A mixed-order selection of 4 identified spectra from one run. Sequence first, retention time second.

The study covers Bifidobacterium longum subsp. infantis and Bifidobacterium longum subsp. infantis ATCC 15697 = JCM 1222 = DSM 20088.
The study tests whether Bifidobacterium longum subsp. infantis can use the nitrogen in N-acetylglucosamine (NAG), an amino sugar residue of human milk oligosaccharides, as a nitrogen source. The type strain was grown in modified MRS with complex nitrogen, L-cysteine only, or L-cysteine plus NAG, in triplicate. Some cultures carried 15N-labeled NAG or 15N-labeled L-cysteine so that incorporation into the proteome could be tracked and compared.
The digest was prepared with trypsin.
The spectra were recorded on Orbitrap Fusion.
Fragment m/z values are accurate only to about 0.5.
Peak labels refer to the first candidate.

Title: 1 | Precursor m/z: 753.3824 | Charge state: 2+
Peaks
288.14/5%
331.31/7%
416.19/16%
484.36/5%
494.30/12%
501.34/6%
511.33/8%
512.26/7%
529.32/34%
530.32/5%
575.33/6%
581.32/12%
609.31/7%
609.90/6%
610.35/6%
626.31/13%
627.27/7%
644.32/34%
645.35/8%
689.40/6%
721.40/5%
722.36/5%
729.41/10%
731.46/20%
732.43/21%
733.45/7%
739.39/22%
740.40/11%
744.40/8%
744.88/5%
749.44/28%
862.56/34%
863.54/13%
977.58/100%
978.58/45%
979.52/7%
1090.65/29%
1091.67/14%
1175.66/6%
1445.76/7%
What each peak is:
331.31 y3 +GVR
494.30 y4 +Y
581.32 y5 +S
749.44 y7 +PA
862.56 y8 +I
977.58 y9 +D
1090.65 y10 +I
609.90 y11^2 +Q
288.14 b3 +TGE
416.19 b4 +Q
529.32 b5 +I
644.32 b6 +D
1175.66 b11
731.46 y7-H2O
732.43 y7-NH3
511.33 b5-H2O
626.31 b6-H2O
739.39 b7-H2O
501.34 a5
729.41 a7
744.40 precursor-H2O^2
530.32 b5+i
645.35 b6+i
733.45 y7-NH3+i
863.54 y8+i
978.58 y9+i
1091.67 y10+i
Best match: TGEQIDIPASYGVR, 0.99
Eluted at 27.8 min

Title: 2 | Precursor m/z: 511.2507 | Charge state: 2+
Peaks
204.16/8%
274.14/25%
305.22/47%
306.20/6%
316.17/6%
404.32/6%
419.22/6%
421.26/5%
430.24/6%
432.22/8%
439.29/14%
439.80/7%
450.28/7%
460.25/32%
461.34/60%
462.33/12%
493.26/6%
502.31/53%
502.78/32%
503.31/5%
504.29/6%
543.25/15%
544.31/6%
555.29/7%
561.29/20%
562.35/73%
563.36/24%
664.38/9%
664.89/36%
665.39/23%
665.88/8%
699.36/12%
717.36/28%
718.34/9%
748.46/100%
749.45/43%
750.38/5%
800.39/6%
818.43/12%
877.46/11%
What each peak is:
204.16 y2 +GK
305.22 y3 +T
404.32 y4 +V
461.34 y5 +G
562.35 y6 +T
748.46 y7 +W
877.46 y8 +E
439.29 y8^2
274.14 b3 +SGE
460.25 b4 +W
561.29 b5 +T
717.36 b7 +GV
818.43 b8 +T
430.24 y8-H2O^2
543.25 b5-H2O
699.36 b7-H2O
800.39 b8-H2O
432.22 a4
502.31 precursor-H2O^2
462.33 y5+i
563.36 y6+i
718.34 b7+i
749.45 y7+i
Best match: SGEWTGVTGK, 0.99
Eluted at 20.1 min

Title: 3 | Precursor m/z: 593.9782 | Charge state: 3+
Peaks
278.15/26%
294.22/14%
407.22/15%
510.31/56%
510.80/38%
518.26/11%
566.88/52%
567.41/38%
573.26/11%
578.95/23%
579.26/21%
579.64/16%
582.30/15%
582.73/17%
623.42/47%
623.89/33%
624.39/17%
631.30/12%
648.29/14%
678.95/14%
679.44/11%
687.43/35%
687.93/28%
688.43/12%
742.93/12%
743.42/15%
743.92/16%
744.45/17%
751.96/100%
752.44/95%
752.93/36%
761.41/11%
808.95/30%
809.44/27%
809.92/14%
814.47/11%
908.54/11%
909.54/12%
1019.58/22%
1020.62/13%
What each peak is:
294.22 y2 +FK
1019.58 y8
510.31 y8^2
566.88 y9^2 +I
623.42 y10^2 +I
687.43 y11^2 +Q
751.96 y12^2 +E
278.15 b2 +YN
407.22 b3 +E
648.29 b5 +QI
761.41 b6 +I
679.44 b11^2
743.92 b12^2 +E
518.26 b4-NH3
631.30 b5-NH3
1020.62 y8+i
Best match: YNEQIIPELEKEFK, 0.99
Eluted at 33.5 min

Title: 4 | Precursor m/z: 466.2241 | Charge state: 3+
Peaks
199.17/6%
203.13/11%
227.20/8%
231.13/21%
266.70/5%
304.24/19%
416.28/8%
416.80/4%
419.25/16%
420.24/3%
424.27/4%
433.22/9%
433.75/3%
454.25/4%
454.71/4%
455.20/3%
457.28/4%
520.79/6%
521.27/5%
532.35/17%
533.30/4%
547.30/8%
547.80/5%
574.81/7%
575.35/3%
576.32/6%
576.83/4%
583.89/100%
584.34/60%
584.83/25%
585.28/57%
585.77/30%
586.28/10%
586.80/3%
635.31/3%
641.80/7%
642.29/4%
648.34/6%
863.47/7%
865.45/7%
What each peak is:
304.24 y2 +ER
419.25 y3 +D
532.35 y4 +L
266.70 y4^2
583.89 y9^2
648.34 y10^2 +E
231.13 b2 +TE
635.31 b5 +FKE
865.45 b7 +TE
433.22 b7^2
547.30 b9^2 +LD
424.27 b7-H2O^2
203.13 a2
420.24 y3+i
533.30 y4+i
Best match: TEFKETELDER, 0.99
Eluted at 19.8 min